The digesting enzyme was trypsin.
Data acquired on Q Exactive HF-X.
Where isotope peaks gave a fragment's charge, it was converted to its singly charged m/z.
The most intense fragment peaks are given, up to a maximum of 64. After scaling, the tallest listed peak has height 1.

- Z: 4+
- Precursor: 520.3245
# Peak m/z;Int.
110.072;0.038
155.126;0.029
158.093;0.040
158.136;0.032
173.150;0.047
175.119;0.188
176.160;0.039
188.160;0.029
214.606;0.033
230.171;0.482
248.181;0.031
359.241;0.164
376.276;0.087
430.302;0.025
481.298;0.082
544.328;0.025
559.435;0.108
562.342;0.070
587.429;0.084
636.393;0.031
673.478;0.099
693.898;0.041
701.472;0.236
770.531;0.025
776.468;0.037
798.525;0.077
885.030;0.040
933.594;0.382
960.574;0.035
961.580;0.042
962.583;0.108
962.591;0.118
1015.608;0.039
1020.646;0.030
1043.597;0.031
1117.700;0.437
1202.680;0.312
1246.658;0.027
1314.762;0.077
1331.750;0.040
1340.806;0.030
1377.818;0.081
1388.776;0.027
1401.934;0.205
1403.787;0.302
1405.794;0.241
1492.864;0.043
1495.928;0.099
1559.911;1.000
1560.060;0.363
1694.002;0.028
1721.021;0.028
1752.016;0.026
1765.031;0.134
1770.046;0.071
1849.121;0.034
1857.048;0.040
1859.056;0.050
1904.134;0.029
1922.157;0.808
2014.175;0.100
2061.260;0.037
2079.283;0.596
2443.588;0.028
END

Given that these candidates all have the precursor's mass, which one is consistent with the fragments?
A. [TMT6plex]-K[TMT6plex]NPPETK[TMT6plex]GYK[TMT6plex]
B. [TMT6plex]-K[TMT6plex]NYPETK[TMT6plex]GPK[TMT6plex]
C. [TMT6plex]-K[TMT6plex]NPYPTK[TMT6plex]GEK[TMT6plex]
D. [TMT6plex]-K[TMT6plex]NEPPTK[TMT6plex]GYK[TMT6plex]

C
Tally of matched b and y ions: 5 for A, 7 for B, 10 for C and 4 for D.

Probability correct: 0.99
Peak annotations: 230.171 [intact tag], 1117.700 [y6], 933.594 [a4], 701.472 [b2], 559.435 [a1], 673.478 [a2], 376.276 [y1], 587.429 [b1], 481.298 [b4++], 1377.818 [y8], 798.525 [b3], 562.342 [y3], 961.580 [b4], 1020.646 [y5], 770.531 [a3], 544.328 [y3-H2O]